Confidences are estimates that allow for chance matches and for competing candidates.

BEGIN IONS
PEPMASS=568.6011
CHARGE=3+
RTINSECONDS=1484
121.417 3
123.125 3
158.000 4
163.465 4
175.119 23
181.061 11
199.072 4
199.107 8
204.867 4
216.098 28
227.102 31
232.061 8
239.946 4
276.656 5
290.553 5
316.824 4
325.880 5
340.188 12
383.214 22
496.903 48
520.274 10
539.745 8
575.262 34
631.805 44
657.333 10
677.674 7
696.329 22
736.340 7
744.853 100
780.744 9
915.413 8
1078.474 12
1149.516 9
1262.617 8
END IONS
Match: SQPELAYEEHHAHR
Confidence in the match: 0.99
Theoretical neutral mass: 1702.7812 Da
Mass error: +0.2 ppm
Matched intensity: 84%
Backbone bonds with an ion: 10 of 13
Measured neutral mass: 1702.781 Da
Assignments: 744.853 -> y12^2+, 496.903 -> y12^3+, 631.805 -> y10^2+, 575.262 -> y9^2+, 227.102 -> internal PE, 216.098 -> b2, 175.119 -> y1, 696.329 -> y11^2+, 383.214 -> y3, 340.188 -> internal PEL, 1078.474 -> y8, 657.333 -> y5, 520.274 -> y4, 1149.516 -> y9, 915.413 -> y7, 539.745 -> y8^2+, 199.107 -> internal PE-CO, 736.340 -> y12-NH3^2+, 199.072 -> b2-NH3

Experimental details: Origin (species): Homo sapiens. Acquired with HCD fragmentation.